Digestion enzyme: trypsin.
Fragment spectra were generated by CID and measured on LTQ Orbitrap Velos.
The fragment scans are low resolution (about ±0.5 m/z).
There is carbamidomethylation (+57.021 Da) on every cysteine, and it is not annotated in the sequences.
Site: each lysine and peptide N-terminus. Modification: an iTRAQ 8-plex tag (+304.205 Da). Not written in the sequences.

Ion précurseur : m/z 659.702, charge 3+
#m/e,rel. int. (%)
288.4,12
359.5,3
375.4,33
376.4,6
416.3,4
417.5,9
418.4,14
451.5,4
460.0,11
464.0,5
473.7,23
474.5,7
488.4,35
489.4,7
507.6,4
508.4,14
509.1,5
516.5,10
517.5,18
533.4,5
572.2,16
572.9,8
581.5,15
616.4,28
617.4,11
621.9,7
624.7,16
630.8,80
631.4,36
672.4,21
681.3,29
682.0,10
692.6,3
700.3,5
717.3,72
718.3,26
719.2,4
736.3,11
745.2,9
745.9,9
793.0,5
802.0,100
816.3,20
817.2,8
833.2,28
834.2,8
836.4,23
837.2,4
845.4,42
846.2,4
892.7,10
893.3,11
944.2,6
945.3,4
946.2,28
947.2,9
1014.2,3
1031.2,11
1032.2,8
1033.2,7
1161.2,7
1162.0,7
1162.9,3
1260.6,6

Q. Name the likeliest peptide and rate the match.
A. IDGQDISQVTQISLR 99%

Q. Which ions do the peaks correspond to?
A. 802.0 b12(2+), 630.8 b9(2+) or y11(2+), 717.3 y6, 845.4 b13(2+), 488.4 y4, 375.4 y3, 681.3 b10(2+), 616.4 y5, 833.2 b5, 836.4 b13-H2O(2+), 473.7 b6(2+), 672.4 b10-H2O(2+), 816.3 y7 or b5-NH3, 517.5 b7(2+), 572.2 b3-H2O or b8-H2O(2+), 581.5 b8(2+), 418.4 b1, 508.4 b7-H2O(2+), 288.4 y2, 736.3 b11-H2O(2+), 617.4 y5+i, 516.5 y9(2+), 745.2 b11(2+), 834.2 b5+i, 489.4 y4+i, 1260.6 b9, 376.4 y3+i, 533.4 b2, 793.0 b12-H2O(2+)

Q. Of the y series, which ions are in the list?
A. y2, y3, y4, y5, y6 and y9.

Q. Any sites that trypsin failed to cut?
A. No missed sites.

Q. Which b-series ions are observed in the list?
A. b1, b2, b5, b6, b7, b8, b9, b10, b11, b12 and b13.

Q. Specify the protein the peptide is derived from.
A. ATP-binding cassette sub-family B member 6 (Abcb6, O70595, Rattus norvegicus), residues 649 to 663 (other genes whose proteins hold it: 1).